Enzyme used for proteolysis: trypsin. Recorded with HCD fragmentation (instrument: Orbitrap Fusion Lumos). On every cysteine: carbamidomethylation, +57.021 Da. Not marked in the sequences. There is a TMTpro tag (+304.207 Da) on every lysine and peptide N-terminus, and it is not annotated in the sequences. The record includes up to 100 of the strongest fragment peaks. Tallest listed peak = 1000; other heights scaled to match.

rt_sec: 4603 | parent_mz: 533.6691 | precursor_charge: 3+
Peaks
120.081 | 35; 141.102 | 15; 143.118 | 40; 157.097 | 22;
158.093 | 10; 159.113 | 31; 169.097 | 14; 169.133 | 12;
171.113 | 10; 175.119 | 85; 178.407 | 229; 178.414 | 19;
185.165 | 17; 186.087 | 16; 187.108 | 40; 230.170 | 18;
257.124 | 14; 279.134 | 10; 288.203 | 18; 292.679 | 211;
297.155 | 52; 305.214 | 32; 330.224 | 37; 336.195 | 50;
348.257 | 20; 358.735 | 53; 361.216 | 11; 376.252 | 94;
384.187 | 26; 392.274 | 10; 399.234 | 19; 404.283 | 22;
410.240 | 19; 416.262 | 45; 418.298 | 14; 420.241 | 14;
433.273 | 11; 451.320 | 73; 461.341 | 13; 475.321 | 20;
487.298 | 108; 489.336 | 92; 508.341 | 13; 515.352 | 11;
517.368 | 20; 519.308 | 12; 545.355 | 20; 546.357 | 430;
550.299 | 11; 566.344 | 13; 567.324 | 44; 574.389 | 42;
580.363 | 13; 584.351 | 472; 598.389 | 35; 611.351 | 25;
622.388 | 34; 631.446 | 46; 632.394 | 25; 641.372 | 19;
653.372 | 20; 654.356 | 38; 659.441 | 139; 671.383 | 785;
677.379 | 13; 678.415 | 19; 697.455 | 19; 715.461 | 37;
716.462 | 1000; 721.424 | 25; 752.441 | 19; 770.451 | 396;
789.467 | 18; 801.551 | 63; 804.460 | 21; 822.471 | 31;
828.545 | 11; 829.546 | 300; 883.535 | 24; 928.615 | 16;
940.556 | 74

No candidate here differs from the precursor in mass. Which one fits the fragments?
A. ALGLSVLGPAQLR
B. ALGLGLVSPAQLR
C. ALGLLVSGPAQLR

ALGLGLVSPAQLR, option B. The number of matched b and y ions is 12 for A, 18 for B and 12 for C.

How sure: 0.99
Matched peaks: b5 = 716.462, y6 = 671.383, y5 = 584.351, b3 = 546.357, y7 = 770.451, b6 = 829.546, y5^2 = 292.679, b4 = 659.441, y4 = 487.298, b1 = 376.252, b2 = 489.336, y1 = 175.119, y9 = 940.556, a6 = 801.551, internal PAQ = 297.155, y6^2 = 336.195, a4 = 631.446, y3 = 416.262, y5-NH3 = 567.324, internal LG-CO = 143.118, internal VS = 187.108, y6-NH3 = 654.356, intact tag = 305.214, internal VS-CO = 159.113, internal SPAQ = 384.187, y8 = 883.535, y6-H2O = 653.372, a1 = 348.257, y3-NH3 = 399.234, y7-H2O = 752.441, internal PAQL = 410.240, y2 = 288.203, b7 = 928.615, internal PA-CO = 141.102, internal PA = 169.097, a2 = 461.341, internal LG = 171.113, y1-NH3 = 158.093